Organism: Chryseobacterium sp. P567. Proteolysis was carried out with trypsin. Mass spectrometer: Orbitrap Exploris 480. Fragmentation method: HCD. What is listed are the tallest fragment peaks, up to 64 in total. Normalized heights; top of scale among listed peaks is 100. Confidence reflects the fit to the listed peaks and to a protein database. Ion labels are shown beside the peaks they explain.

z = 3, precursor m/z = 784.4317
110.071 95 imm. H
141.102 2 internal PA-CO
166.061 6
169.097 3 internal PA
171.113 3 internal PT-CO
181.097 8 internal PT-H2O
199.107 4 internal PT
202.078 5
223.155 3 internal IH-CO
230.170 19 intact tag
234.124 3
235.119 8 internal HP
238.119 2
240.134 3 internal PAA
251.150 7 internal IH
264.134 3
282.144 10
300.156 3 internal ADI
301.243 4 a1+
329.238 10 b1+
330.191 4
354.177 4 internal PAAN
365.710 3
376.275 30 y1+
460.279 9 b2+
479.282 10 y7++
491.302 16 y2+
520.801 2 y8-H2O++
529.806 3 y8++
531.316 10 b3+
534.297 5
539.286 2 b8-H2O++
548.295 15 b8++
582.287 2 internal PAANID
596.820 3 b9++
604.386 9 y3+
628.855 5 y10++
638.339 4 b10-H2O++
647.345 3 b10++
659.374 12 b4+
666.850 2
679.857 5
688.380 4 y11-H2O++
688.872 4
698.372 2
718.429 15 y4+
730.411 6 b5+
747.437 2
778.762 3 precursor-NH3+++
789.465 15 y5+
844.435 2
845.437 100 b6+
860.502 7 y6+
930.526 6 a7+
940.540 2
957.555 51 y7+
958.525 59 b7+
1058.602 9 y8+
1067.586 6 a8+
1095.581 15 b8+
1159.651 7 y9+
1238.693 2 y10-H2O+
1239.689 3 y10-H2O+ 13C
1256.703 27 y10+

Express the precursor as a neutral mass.
First m/z − 1.00728, then × 3: 2350.273 Da.

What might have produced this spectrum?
{"(tmt)-VMAQADIHPTTPAANIDK(tmt)": "99%"}

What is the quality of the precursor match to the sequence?
Calculated m/z 784.4313 implies an error of +0.5 ppm.

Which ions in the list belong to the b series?
b1, b2, b3, b4, b5, b6, b7, b8, b9 and b10.

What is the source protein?
TlpA family protein disulfide reductase (EU348_02095, A0A411DI17, Chryseobacterium indologenes), residues 285 to 302.